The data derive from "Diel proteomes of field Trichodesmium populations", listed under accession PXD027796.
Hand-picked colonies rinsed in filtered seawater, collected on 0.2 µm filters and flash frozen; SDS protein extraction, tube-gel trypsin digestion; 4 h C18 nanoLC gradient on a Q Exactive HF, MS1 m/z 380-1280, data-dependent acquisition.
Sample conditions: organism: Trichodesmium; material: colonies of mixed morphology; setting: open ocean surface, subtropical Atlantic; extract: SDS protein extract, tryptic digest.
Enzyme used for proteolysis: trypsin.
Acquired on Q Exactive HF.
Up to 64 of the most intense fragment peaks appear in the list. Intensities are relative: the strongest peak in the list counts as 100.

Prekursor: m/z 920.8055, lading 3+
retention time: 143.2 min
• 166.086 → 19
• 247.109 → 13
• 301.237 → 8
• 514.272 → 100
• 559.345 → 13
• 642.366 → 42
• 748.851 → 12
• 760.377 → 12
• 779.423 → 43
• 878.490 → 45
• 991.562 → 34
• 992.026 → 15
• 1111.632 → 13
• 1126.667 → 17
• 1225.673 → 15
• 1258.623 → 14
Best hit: VM[+15.9949]GFDNVKQC[+57.0215]QVLSFIVHKPNQR, 90%
Chemical formula: C121H194N36O34S2 | Monoisotopic mass: 2759.4000 Da | Precursor mass error: -1.9 ppm | Intensity explained: 70% | Bonds covered: 7 of 22 | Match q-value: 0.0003
Assignments: 514.272 y4, 642.366 y5, 779.423 y6, 878.490 y7, 991.562 y8, 1225.673 y10, 247.109 b2